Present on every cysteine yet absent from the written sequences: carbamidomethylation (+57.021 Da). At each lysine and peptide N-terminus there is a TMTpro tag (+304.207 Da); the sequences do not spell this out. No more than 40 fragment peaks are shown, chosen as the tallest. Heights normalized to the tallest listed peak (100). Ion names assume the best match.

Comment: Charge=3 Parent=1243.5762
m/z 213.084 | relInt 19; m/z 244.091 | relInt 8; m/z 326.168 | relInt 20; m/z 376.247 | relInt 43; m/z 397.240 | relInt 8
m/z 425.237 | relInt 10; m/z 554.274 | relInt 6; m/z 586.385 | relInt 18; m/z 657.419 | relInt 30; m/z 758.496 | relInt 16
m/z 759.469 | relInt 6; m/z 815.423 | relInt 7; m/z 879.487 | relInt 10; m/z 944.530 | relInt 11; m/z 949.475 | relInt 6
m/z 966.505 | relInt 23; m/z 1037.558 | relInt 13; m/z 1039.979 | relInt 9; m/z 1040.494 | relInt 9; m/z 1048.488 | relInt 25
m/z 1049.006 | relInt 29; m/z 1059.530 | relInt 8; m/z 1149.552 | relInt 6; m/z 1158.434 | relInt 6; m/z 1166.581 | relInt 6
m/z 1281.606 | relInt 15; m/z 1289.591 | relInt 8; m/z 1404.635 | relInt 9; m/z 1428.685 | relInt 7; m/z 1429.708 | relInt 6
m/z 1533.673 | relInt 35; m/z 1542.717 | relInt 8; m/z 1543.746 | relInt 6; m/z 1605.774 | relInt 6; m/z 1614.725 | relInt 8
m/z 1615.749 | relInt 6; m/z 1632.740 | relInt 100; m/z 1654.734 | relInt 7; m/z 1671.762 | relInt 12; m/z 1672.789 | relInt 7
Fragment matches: [(213.08, "int. PD"), (244.09, "int. EN"), (326.17, "int. EVP"), (376.25, "b1"), (425.24, "int. VPDL"), (554.27, "int. PDLVE"), (586.39, "b3"), (657.42, "b4"), (879.49, "y5"), (944.53, "b7"), (949.48, "y6-NH3"), (966.51, "y6"), (1037.56, "y7"), (1039.98, "y16-NH3 2+"), (1048.49, "y16 2+"), (1149.55, "y8-NH3"), (1166.58, "y8"), (1281.61, "y9"), (1289.59, "b10"), (1404.64, "b11"), (1428.69, "y10"), (1533.67, "b12"), (1542.72, "y11"), (1614.73, "b13-H2O"), (1632.74, "b13"), (1654.73, "y12-NH3"), (1671.76, "y12")]
Top candidate: APLATGEDDDDEVPDLVENFDEASKNEAN via the M+1 peak [highly likely, 85%] or another sequence or form [less likely, 15%]
Modifications: only the fixed ones; Chemical formula: C145[13C]14H245N35[15N]4O63; Matched intensity: 80%; Bonds covered: 16 of 28; Species: Homo sapiens; Observed mass: 3727.707 Da (M+1 peak); Order not fixed by the main ion series: P2-L3, T5-E7, P14-V17, K25-N29

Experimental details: Species listed for the study: Homo sapiens and Bos taurus. The sample: strain: Expi293; material: cell line tryptic peptides; treatment: Tris quench. Enzymatic digestion was performed using trypsin. The fragmentation method was HCD, and the measurements were made on Orbitrap Ascend.